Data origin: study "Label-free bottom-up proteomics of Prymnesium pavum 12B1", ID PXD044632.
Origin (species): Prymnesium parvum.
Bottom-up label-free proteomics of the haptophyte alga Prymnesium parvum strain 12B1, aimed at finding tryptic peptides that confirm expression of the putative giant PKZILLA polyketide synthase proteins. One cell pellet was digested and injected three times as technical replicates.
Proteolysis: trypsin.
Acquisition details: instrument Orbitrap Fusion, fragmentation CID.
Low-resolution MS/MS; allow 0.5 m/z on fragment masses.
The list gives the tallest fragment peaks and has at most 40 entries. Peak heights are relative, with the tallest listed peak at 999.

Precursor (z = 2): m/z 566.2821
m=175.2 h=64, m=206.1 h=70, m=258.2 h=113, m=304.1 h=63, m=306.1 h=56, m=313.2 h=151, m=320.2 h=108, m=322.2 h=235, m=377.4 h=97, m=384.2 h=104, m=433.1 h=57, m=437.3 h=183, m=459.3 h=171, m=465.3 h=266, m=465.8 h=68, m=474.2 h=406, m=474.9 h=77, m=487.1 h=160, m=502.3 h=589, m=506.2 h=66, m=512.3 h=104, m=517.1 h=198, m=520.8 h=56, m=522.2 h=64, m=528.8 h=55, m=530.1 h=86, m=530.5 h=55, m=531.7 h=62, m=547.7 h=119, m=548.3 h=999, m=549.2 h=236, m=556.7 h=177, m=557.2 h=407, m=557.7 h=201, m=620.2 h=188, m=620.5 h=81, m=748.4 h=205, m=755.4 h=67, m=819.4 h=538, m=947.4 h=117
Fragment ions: 258.2 (y_2-H2O) | 313.2 (b_3) | 377.4 (y_3) | 384.2 (b_4) | 465.3 (y_8-H2O²⁺) | 474.2 (y_8²⁺) | 506.2 (y_4) | 512.3 (b_5) | 557.2 (precursor-H2O²⁺) | 620.2 (y_5) | 748.4 (y_6) | 755.4 (b_7) | 819.4 (y_7) | 947.4 (y_8)
Candidates:
  LAQAQNETEK 0.99
Modifications: none; Mass error: -6.3 ppm; Matched intensity: 40%; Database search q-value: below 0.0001; Protein match: RNA helicase (AB1Y20_000349, A0AB34K638); Taxon: Prymnesium parvum; Neutral mass: 1130.550 Da; Order taken from the database: L1-A2, T8-K10